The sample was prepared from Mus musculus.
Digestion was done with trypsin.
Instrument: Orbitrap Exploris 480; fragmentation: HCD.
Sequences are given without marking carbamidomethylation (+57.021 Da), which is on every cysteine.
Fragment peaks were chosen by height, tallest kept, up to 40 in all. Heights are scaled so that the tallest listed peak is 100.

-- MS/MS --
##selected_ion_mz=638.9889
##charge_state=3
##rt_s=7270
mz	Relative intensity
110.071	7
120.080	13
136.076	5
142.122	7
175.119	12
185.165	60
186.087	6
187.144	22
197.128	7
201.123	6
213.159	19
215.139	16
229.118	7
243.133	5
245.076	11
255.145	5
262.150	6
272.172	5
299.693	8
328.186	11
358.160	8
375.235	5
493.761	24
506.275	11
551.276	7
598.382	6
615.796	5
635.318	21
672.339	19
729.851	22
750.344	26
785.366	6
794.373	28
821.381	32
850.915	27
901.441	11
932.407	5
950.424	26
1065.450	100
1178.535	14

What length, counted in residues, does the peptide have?
Its length is 16 residues.

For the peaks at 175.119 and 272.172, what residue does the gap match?
The gap comes to 97.053. The residue that fits is proline (P), residue mass 97.053.

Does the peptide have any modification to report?
None to report.

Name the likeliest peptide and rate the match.
LTLEDLEDSWDRGIPR (99%)

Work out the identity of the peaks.
y1 at 175.119 | y2 at 272.172 | y5 at 598.382 | y5²⁺ at 299.693 | y8²⁺ at 493.761 | y9²⁺ at 551.276 | y10²⁺ at 615.796 | y11²⁺ at 672.339 | y12²⁺ at 729.851 | y13²⁺ at 794.373 | y14²⁺ at 850.915 | y15²⁺ at 901.441 | b2 at 215.139 | y2-NH3 at 255.145 | y13-H2O²⁺ at 785.366 | b2-H2O at 197.128 | a2 at 187.144 | internal-LED at 358.160